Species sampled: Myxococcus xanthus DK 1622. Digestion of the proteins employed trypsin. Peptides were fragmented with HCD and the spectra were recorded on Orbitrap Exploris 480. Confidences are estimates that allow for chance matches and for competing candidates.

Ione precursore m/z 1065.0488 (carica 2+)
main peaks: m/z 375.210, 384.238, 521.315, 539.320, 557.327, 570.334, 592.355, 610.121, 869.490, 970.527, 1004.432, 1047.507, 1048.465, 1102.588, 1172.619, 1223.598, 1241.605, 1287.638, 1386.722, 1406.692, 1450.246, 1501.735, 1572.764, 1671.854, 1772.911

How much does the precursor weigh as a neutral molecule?
The calculation (m/z − 1.00728) × 2 returns 2128.083 Da.

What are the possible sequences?
AATLTVADVDAMTEGLPQGLR
How sure: high

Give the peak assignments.
570.334,y5
869.490,y8
970.527,y9
1172.619,y11
1287.638,y12
1386.722,y13
1501.735,y14
1572.764,y15
1671.854,y16
1772.911,y17
557.327,b6
539.320,b6-H2O

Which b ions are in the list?
b6.